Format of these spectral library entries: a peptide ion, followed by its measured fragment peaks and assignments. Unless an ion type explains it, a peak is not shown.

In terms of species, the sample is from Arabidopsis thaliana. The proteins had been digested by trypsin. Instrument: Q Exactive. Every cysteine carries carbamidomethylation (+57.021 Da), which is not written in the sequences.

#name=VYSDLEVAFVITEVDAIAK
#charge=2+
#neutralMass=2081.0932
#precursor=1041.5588
idx & m/z & abundance & label \\
1 & 1276.717 & 1.00 & y12 \\
2 & 136.076 & 0.93 & Y immonium \\
3 & 959.551 & 0.88 & y9 \\
4 & 707.328 & 0.49 & b6 \\
5 & 1058.609 & 0.48 & y10 \\
6 & 1205.690 & 0.48 & y11 \\
7 & 846.461 & 0.43 & y8 \\
8 & 120.082 & 0.36 & F immonium \\
9 & 517.297 & 0.35 & y5 \\
10 & 1375.785 & 0.35 & y13 \\
11 & 263.143 & 0.28 & b2 \\
12 & 745.414 & 0.27 & y7 \\
13 & 445.197 & 0.26 & internal-SDLE \\
Match confidence: near certain

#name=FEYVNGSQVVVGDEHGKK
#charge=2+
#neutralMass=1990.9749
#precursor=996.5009
idx & m/z & abundance & label \\
1 & 277.120 & 1.00 & b2 \\
2 & 440.184 & 0.82 & b3 \\
3 & 770.384 & 0.78 & y7 \\
4 & 869.454 & 0.63 & y8 \\
5 & 968.521 & 0.61 & y9 \\
6 & 1453.748 & 0.60 & y14 \\
7 & 1339.705 & 0.43 & y13 \\
8 & 1067.587 & 0.35 & y10 \\
9 & 598.334 & 0.33 & y5 \\
10 & 136.076 & 0.31 & Y immonium \\
11 & 469.290 & 0.28 & y4 \\
12 & 249.125 & 0.26 & a2 \\
13 & 1282.682 & 0.20 & y12 \\
14 & 235.145 & 0.19 & internal-YV-CO \\
15 & 858.445 & 0.19 & y16++ \\
16 & 332.231 & 0.18 & y3 \\
17 & 120.082 & 0.18 & F immonium \\
18 & 987.991 & 0.17 & p-NH3++ \\
19 & 1195.645 & 0.16 & y11 \\
20 & 1436.731 & 0.14 & y14-NH3 \\
21 & 1552.816 & 0.14 & y15 \\
22 & 539.251 & 0.13 & b4 \\
23 & 511.261 & 0.12 & a4 \\
24 & 727.377 & 0.12 & y14++ \\
25 & 1178.618 & 0.11 & y11-NH3 \\
26 & 776.909 & 0.09 & y15++ \\
27 & 950.509 & 0.09 & y9-H2O \\
28 & 987.496 & 0.08 & p-H2O++ \\
29 & 713.363 & 0.08 & y6 \\
30 & 263.141 & 0.08 & internal-YV \\
31 & 1024.473 & 0.07 & b9 \\
32 & 1007.455 & 0.07 & b9-NH3 \\
33 & 580.322 & 0.07 & y5-H2O \\
34 & 851.436 & 0.07 & y8-H2O \\
35 & 907.400 & 0.06 & b8-H2O \\
Match confidence: near certain

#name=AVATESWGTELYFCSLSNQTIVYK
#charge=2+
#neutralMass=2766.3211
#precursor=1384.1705
idx & m/z & abundance & label \\
1 & 1459.735 & 1.00 & y12 \\
2 & 409.248 & 0.97 & y3 \\
3 & 310.178 & 0.91 & y2 \\
4 & 1622.793 & 0.90 & y13 \\
5 & 952.517 & 0.79 & y8 \\
6 & 1312.668 & 0.67 & y11 \\
7 & 1735.885 & 0.55 & y14 \\
8 & 1152.633 & 0.46 & y10 \\
9 & 171.114 & 0.42 & b2 \\
10 & 147.114 & 0.42 & y1 \\
11 & 623.379 & 0.41 & y5 \\
12 & 522.332 & 0.38 & y4 \\
13 & 129.103 & 0.38 & y1-H2O \\
14 & 727.348 & 0.33 & b7-H2O \\
15 & 136.076 & 0.32 & Y immonium \\
16 & 541.270 & 0.30 & b6-H2O \\
17 & 325.190 & 0.29 & b4-H2O \\
18 & 1014.455 & 0.29 & b10-H2O \\
19 & 130.087 & 0.27 & y1-NH3 \\
20 & 242.151 & 0.27 & b3 \\
21 & 343.200 & 0.26 & b4 \\
22 & 454.230 & 0.25 & b5-H2O \\
23 & 784.365 & 0.25 & b8-H2O \\
Match confidence: near certain